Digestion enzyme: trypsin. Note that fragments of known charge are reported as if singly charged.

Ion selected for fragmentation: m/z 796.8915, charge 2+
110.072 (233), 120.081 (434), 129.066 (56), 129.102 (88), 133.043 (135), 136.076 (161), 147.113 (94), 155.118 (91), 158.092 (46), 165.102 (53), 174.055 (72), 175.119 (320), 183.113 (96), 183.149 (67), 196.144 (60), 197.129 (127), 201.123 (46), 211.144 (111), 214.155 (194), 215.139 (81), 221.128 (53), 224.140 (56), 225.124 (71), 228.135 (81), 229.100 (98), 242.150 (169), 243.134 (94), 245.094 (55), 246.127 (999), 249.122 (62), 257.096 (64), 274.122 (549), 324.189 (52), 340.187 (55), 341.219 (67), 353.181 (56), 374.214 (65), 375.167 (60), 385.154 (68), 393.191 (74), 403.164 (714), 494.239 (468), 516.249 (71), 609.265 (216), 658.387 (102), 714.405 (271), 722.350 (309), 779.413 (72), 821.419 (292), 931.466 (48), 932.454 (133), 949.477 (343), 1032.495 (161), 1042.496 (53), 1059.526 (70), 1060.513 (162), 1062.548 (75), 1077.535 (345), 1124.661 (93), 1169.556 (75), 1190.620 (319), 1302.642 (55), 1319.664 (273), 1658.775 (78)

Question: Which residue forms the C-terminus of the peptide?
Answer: Arginine (R).

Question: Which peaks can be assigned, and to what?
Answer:
* 175.119 = y1+
* 393.191 = y3+
* 494.239 = y4+
* 609.265 = y5+
* 722.350 = y6+
* 821.419 = y7+
* 949.477 = y8+
* 1077.535 = y9+
* 1190.620 = y10+
* 1319.664 = y11+
* 274.122 = b2+
* 403.164 = b3+
* 516.249 = b4+
* 158.092 = y1-NH3+
* 931.466 = y8-H2O+
* 932.454 = y8-NH3+
* 1059.526 = y9-H2O+
* 1060.513 = y9-NH3+
* 1302.642 = y11-NH3+
* 385.154 = b3-H2O+
* 133.043 = a1+
* 246.127 = a2+
* 375.167 = a3+
* 214.155 = int. LQ-CO
* 215.139 = int. LE-CO
* 225.124 = int. LE-H2O
* 228.135 = int. QV
* 242.150 = int. LQ
* 243.134 = int. LE
* 341.219 = int. QVI

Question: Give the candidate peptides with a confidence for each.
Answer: C[+57.0215]LELQQVIDTSMR 99%